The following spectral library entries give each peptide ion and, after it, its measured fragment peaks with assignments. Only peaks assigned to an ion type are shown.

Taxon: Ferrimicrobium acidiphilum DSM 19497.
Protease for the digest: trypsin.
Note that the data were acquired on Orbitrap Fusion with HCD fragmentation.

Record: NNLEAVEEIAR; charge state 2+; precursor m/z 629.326
175.119 4 y1+
200.140 2 internal NL-CO
201.098 3 a2+
212.067 13 b2-NH3+
228.135 2 internal NL
229.093 51 b2+
243.134 2 internal LE
246.156 5 y2+
314.179 4 a3+
324.166 2 b3-H2O+
325.151 12 b3-NH3+
342.178 30 b3+
357.178 1 internal NLE
359.241 4 y3+
443.224 1 a4+
454.195 8 b4-NH3+
471.221 8 b4+
488.283 9 y4+
525.231 5 b5-NH3+
542.259 5 b5+
599.315 2 y5-H2O+
617.326 34 y5+
620.814 8 p-NH3++
624.299 2 b6-NH3+
641.325 2 b6+
716.395 36 y6+
769.421 1 y7-H2O+
787.432 79 y7+
898.462 9 y8-H2O+
916.474 100 y8+
1029.557 49 y9+
Estimated confidence: confident, 99%

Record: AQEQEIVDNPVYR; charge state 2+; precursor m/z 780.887
175.119 6 y1+
183.076 12 b2-NH3+
200.103 30 b2+
240.098 14 internal QE-H2O
258.109 13 internal QE
311.137 3 b3-H2O+
312.119 5 b3-NH3+
329.147 13 b3+
338.184 9 y2+
369.142 13 internal EQE-H2O
371.193 3 internal QEI
387.154 8 internal EQE
440.179 6 b4-NH3+
457.206 5 b4+
534.305 30 y4+
558.251 2 a5+
568.238 5 b5-H2O+
569.223 4 b5-NH3+
586.250 15 b5+
607.813 3 y10-H2O++
648.350 55 y5+
682.308 4 b6-NH3+
699.337 8 b6+
736.857 3 y12-NH3++
763.376 63 y6+
862.445 100 y7+
975.529 71 y8+
1086.567 7 y9-H2O+
1104.573 60 y9+
1215.603 11 y10-NH3+
1232.628 33 y10+
1343.661 8 y11-H2O+
1361.673 52 y11+
Estimated confidence: confident, 99%

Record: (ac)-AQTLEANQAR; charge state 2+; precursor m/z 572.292
114.055 9 b1+
175.119 6 y1+
242.114 21 b2+
325.151 37 b3-H2O+
343.162 21 b3+
438.235 14 b4-H2O+
488.258 18 y4+
506.763 8 y9-H2O++
559.297 45 y5+
688.340 100 y6+
801.423 42 y7+
902.470 47 y8+
Estimated confidence: confident, 99%

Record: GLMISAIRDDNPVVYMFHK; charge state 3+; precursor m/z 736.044
171.112 7 b2+
284.172 7 y2+
302.153 23 b3+
415.238 4 b4+
431.241 7 y3+
510.771 8 y8++
562.282 6 y4+
642.325 3 b12++
642.830 5 b12++ iso1
725.345 20 y5+
760.873 4 y12++
817.408 9 y13++
824.414 41 y6+
852.931 16 y14++
887.937 12 y15-NH3++
896.445 73 y15++
896.948 100 y15++ iso1
923.478 5 y7+
944.477 8 y16-NH3++
952.988 41 y16++
953.490 60 y16++ iso1
1010.000 7 y17-NH3++
1018.505 29 y17++
1019.009 46 y17++ iso1
1020.527 10 y8+
1186.585 32 b11+
Estimated confidence: confident, 99%

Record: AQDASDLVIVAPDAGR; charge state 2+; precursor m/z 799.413
175.119 3 y1+
183.076 7 b2-NH3+
200.102 13 b2+
213.159 3 internal LV
256.092 3 internal DAS-H2O
274.102 4 internal DAS
298.103 7 b3-NH3+
303.177 22 y3+
315.130 23 b3+
358.171 4 a4+
386.165 8 b4+
389.133 5 internal DASD
473.204 3 b5+
498.231 5 y5-NH3+
515.257 57 y5+
570.215 7 b6-H2O+
586.295 89 y6+
588.225 12 b6+
683.301 9 b7-H2O+
685.363 88 y7+
701.311 15 b7+
782.371 7 b8-H2O+
895.462 5 b9-H2O+
896.435 3 b9-NH3+
897.517 100 y9+
913.462 8 b9+
1010.604 31 y10+
1012.537 4 b10+
1125.629 31 y11+
1212.660 53 y12+
1283.691 14 y13+
1398.726 42 y14+
Estimated confidence: confident, 99%